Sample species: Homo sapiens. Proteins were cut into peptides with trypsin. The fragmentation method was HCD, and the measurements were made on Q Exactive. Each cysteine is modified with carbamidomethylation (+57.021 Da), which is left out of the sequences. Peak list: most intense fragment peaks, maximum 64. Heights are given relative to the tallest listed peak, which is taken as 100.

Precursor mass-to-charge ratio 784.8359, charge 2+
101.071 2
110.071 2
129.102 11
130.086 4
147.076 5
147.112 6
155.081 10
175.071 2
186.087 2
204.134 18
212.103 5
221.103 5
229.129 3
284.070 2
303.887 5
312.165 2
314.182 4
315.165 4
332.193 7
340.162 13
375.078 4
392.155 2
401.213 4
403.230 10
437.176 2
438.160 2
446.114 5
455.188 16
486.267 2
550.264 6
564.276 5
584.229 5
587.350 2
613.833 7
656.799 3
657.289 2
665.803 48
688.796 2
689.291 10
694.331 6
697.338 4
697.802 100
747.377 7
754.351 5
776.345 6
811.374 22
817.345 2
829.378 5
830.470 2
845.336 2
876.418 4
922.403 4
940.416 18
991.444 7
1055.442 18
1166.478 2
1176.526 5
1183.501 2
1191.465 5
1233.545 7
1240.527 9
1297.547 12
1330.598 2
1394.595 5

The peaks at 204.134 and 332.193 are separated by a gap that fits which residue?
The difference is 128.059, which corresponds to glutamine (Q), residue mass 128.059.

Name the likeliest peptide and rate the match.
SSPGGQDEGGFM(ox)AQGK - 0.99

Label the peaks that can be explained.
y1 +K 147.11
y2 +G 204.13
y3 +Q 332.19
y4 +A 403.23
y5 +M(ox) 550.26
y6 +F 697.34
y7 +G 754.35
y8 +G 811.37
y9 +E 940.42
y10 +D 1055.44
y11 +Q 1183.50
y12 +G 1240.53
y13 +G 1297.55
y14 +P 1394.60
y14++ 697.80
b2 +SS 175.07
y1-H2O 129.10
y1-NH3 130.09
y3-H2O 314.18
y3-NH3 315.17
y5-CH4SO 486.27
y8-CH4SO 747.38
y9-CH4SO 876.42
y9-H2O 922.40
y10-CH4SO 991.44
y11-NH3 1166.48
y12-CH4SO 1176.53
y13-CH4SO 1233.55
y14-CH4SO 1330.60
y14-CH4SO++ 665.80
y14-H2O++ 688.80
y14-NH3++ 689.29
a2 147.08
internal PG 155.08
internal GQ 186.09
internal PGG 212.10
internal PGGQ 340.16
internal PGGQD 455.19
internal PGGQDE 584.23
immonium Q 101.07

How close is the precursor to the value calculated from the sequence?
The theoretical value, m/z 784.8359, yields a relative error of 0.0 ppm.

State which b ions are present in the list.
b2.